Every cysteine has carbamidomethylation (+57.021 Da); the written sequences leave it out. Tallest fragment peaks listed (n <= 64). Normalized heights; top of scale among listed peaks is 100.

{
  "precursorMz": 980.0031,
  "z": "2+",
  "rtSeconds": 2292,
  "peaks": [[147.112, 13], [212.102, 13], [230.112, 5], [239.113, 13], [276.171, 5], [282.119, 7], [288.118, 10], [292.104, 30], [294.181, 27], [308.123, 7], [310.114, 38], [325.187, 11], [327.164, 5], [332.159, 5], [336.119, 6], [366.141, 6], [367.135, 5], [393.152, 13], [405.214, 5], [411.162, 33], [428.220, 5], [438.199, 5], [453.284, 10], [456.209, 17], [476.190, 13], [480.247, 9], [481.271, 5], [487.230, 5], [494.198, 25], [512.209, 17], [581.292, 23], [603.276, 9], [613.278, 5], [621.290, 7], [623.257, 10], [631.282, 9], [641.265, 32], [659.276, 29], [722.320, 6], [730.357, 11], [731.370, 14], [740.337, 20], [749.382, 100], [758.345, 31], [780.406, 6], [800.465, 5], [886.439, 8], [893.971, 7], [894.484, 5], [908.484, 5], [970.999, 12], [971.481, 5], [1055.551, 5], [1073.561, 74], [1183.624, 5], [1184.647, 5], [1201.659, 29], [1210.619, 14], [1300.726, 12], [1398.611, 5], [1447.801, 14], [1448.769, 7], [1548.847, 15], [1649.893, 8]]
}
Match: GDHTTFVKPNIPATGEFK 0.99
Chemical formula: C89H135N23O27; Calculated mass: 1957.9898 Da; Precursor error: +1.0 ppm; Bonds covered: 12 of 17; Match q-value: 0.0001; Precursor neutral mass: 1957.992 Da; Order taken from the database: G1-D2, P9-I11, P12-A13, G15-E16
Annotation:
- y1, 147.112
- internal PN, 212.102
- internal ATG, 230.112
- internal HT, 239.113
- y2-H2O, 276.171
- a3, 282.119
- internal TGE, 288.118
- b3-H2O, 292.104
- y2, 294.181
- b3, 310.114
- internal PNI, 325.187
- internal PATG, 327.164
- b4-H2O, 393.152
- y3-H2O, 405.214
- b4, 411.162
- internal KPNI, 453.284
- internal PATGE, 456.209
- y4, 480.247
- internal HTTF, 487.230
- b5-H2O, 494.198
- b5, 512.209
- y5, 581.292
- internal PATGEF, 603.276
- a6, 631.282
- b6-H2O, 641.265
- b6, 659.276
- y7-H2O, 731.370
- b7-H2O, 740.337
- y7, 749.382
- b7, 758.345
- b8, 886.439
- y16++, 893.971
- prec-H2O++, 970.999
- prec-NH3++, 971.481
- y10-H2O, 1055.551
- y10, 1073.561
- y11, 1201.659
- b11, 1210.619
- y12, 1300.726
- y13, 1447.801
- y14, 1548.847
- y15, 1649.893

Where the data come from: This sample is of Escherichia coli origin. Enzyme used for proteolysis: trypsin. Which instrument and fragmentation? Q Exactive and HCD.